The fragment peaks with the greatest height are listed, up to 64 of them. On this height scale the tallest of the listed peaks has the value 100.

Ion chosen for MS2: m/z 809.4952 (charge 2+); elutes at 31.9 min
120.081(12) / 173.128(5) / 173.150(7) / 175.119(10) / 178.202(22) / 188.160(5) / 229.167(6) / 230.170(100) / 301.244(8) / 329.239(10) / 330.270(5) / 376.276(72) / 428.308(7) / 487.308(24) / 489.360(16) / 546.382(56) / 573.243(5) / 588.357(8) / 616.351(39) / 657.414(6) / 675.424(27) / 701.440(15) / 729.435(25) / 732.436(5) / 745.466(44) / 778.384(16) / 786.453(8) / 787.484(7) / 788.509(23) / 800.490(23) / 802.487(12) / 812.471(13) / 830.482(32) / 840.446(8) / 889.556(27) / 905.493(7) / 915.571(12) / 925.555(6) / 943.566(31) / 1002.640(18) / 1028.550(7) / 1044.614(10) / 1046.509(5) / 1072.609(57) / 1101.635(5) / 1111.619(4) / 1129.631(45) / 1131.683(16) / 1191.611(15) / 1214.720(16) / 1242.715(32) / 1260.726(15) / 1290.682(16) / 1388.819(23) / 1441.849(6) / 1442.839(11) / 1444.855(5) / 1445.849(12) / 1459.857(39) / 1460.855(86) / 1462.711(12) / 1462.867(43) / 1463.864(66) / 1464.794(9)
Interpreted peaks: [(376.28, "y1 +K(+229.16)"), (489.36, "y2 +I"), (546.38, "y3 +G"), (675.42, "y4 +E"), (788.51, "y5 +L"), (889.56, "y6 +T"), (1002.64, "y7 +L"), (1131.68, "y8 +E"), (1260.73, "y9 +E"), (487.31, "b2 +K(+229.16)E"), (616.35, "b3 +E"), (729.44, "b4 +L"), (830.48, "b5 +T"), (943.57, "b6 +L"), (1072.61, "b7 +E"), (1129.63, "b8 +G"), (1242.72, "b9 +I"), (657.41, "y4-H2O"), (812.47, "b5-H2O"), (925.56, "b6-H2O"), (1111.62, "b8-H2O"), (330.27, "a1"), (588.36, "a3"), (701.44, "a4"), (802.49, "a5"), (915.57, "a6"), (1044.61, "a7"), (1101.64, "a8"), (1214.72, "a9"), (800.49, "precursor-H2O^2"), (230.17, "intact tag")]
Suggested sequence: K(+229.16)EELTLEGIK(+229.16)
Est. probability: 0.75
Alternatives: (+229.16)-KEELTLEGIK(+229.16), probability 0.20
The peaks do not settle the modification site.
Protein match: Eukaryotic initiation factor 4A-II (Eif4a2, P10630)
Protein positions: 239-248
Species: Mus musculus

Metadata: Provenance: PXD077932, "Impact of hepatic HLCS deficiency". In terms of species, the sample is from Mus musculus. The sample: run type: fraction series; material: liver; genotype: Hlcs floxed; time: 24 h fasted; tmt mix: eGFP-injected control and iCre-injected Hlcs liver knockout; fraction: 1. The proteins underwent trypsin digestion. The peptide ions were fragmented by HCD; the mass spectrometer was Orbitrap Fusion Lumos.